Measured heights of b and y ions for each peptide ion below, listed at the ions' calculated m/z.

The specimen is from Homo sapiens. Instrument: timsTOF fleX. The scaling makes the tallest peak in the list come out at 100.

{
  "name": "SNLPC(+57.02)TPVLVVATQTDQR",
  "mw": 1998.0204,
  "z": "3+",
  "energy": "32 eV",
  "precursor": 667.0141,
  "mz_values": [303.178,315.166,410.201,418.204,459.736,509.270,519.252,647.311,673.297,748.358,770.350,794.412,819.396,842.938,869.419,899.480,918.464,956.501,982.503,1017.532,1081.571,1130.616,1180.639,1251.677,1326.738],
  "intensity_values": [51,51,61,42,37,40,42,54,48,100,34,6,76,46,56,59,43,46,71,19,18,30,25,43,6],
  "annotation": ["y2+","b3+","y7++","y3+","y8++","y9++","y4+","y5+","b6+","y6+","b7+","y14++","y7+","y15++","b8+","y16++","y8+","y17++","b9+","y9+","b10+","y10+","b11+","b12+","y12+"]
}

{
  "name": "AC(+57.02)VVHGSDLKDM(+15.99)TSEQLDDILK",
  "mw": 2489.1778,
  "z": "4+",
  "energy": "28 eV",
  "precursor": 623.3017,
  "mz_values": [356.166,422.742,488.308,567.271,603.335,624.292,665.300,715.824,716.419,823.861,826.351,844.477,887.890,933.954,962.464,973.520,1059.459,1329.593],
  "intensity_values": [45,43,40,21,25,86,39,35,100,47,18,29,58,36,29,43,35,35],
  "annotation": ["b7++","y7++","y4+","b5+","y5+","b6+","b12++","b13++","y6+","b15++","b8+","y7+","b16++","y16++","y17++","y8+","b19++","b12+"]
}

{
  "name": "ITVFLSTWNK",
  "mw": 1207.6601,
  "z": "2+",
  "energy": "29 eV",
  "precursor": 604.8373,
  "mz_values": [314.207,447.235,461.276,548.283,574.360,635.315,661.392,748.399,895.467,994.536,1095.583],
  "intensity_values": [28,47,27,60,30,82,53,100,83,48,42],
  "annotation": ["b3+","y3+","b4+","y4+","b5+","y5+","b6+","y6+","y7+","y8+","y9+"]
}

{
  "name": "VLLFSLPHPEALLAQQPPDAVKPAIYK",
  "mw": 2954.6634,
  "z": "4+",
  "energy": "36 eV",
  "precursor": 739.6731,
  "mz_values": [310.176,494.297,551.319,560.344,567.321,591.350,599.845,663.874,715.924,719.445,727.904,889.551,1101.630,1142.128,1198.670,1198.683],
  "intensity_values": [71,84,61,60,63,59,87,85,100,54,92,22,62,73,50,74],
  "annotation": ["y2+","y4+","y10++","b5+","b10++","y5+","y11++","y12++","b13++","y6+","y13++","y8+","y10+","y21++","y22++","y11+"]
}

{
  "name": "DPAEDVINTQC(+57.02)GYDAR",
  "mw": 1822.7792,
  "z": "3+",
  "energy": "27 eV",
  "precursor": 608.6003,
  "mz_values": [246.156,361.183,413.167,524.246,528.194,581.268,599.269,627.262,740.346,741.298,854.389,869.357,955.437,1084.448],
  "intensity_values": [29,56,26,47,34,47,66,58,50,54,43,77,26,100],
  "annotation": ["y2+","y3+","b4+","y4+","b5+","y5+","y10++","b6+","b7+","y6+","b8+","y7+","b9+","y9+"]
}

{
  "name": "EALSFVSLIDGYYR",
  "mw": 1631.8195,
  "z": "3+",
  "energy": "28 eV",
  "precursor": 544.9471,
  "mz_values": [548.271,558.267,673.294,786.378,847.456,899.462,986.494],
  "intensity_values": [81,53,100,56,49,61,47],
  "annotation": ["b5+","y4+","y5+","y6+","b8+","y7+","y8+"]
}

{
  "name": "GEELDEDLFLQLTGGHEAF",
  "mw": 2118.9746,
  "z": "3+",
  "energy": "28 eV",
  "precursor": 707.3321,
  "mz_values": [316.114,359.661,416.203,480.233,536.775,544.225,560.246,610.309,617.268,666.851,673.268,718.315,788.294,831.400,846.399,901.379,902.941,942.437,959.458,977.955,1048.447,1072.542,1161.531,1289.590],
  "intensity_values": [58,100,85,65,64,40,20,51,71,77,53,89,30,33,57,44,64,59,40,31,57,49,77,53],
  "annotation": ["b3+","y7++","y8++","y9++","y10++","b5+","y5+","y11++","y6+","y12++","b6+","y7+","b7+","y8+","y15++","b8+","y16++","b17++","y9+","b18++","b9+","y10+","b10+","b11+"]
}

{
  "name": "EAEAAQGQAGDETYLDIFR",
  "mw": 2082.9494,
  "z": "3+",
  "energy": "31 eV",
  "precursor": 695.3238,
  "mz_values": [322.187,401.167,413.727,435.271,472.204,550.298,600.262,650.314,657.284,663.382,742.854,785.342,806.884,826.446,842.402,856.380,877.921,913.401,927.493,942.442,1028.428,1056.536,1157.471,1171.563,1228.584,1258.518,1299.622,1484.702],
  "intensity_values": [22,30,61,25,32,100,31,24,24,19,35,8,40,34,25,15,22,18,21,25,8,19,18,19,26,14,24,9],
  "annotation": ["y2+","b4+","y6++","y3+","b5+","y4+","b6+","y11++","b7+","y5+","y13++","b8+","y14++","y6+","y15++","b9+","y16++","b10+","y7+","y17++","b11+","y8+","b12+","y9+","y10+","b13+","y11+","y13+"]
}

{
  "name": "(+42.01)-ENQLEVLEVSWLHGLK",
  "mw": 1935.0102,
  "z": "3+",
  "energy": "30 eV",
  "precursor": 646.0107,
  "mz_values": [454.277,470.274,527.246,534.795,567.361,591.338,640.872,656.289,705.393,753.441,755.357,761.935,825.964,840.473,895.460,939.541],
  "intensity_values": [80,73,39,100,62,72,67,26,79,52,43,48,71,41,93,8],
  "annotation": ["y4+","y8++","b4+","y9++","y5+","y10++","y11++","b5+","y12++","y6+","b6+","y13++","y14++","y7+","b15++","y8+"]
}

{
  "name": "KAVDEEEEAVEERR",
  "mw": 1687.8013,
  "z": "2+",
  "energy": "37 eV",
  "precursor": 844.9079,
  "mz_values": [414.235,589.305,672.320,688.374,759.411,888.453,930.405,1001.442,1100.511,1275.581],
  "intensity_values": [100,39,20,27,48,19,5,18,27,49],
  "annotation": ["b4+","y4+","b6+","y5+","y6+","y7+","b8+","b9+","b10+","y10+"]
}